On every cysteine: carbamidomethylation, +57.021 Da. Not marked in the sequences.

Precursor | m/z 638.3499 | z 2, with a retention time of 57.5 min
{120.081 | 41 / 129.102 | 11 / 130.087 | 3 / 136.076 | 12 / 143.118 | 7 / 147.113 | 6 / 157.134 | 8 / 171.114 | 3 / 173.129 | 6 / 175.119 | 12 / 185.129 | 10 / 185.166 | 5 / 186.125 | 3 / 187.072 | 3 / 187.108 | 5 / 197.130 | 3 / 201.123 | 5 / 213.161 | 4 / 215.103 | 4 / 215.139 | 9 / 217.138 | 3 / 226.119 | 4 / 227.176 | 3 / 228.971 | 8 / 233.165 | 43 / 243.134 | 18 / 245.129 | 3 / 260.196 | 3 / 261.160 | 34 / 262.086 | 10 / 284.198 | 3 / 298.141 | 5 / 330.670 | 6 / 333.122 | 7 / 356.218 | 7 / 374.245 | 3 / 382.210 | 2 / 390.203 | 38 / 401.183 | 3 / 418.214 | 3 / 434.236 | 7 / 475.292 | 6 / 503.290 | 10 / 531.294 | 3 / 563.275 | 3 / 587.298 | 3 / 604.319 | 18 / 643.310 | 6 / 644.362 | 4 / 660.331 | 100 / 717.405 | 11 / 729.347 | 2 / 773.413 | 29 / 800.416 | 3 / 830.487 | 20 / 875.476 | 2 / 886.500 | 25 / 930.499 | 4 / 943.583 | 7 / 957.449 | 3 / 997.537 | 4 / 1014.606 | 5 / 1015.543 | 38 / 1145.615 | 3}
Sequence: GGM(ox)AILLPFANR (uncertain) or GGM(ox)AILIPFANR (uncertain)
Leucine and isoleucine cannot be told apart here.
Precursor neutral mass: 1274.685 Da
Assignments, taking the likeliest candidate:
mz,ion
120.08,imm F
175.12,y1
262.09,b3
333.12,b4
382.21,b5-CH4SO
587.30,y5-NH3
604.32,y5
717.41,y6
830.49,y7
1014.61,y9

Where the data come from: Recorded for this sample: organism: Metallosphaera javensis; material: whole cells; treatment: none (host monoculture). Proteolysis: trypsin. Fragmentation: HCD; instrument: Orbitrap Exploris 480.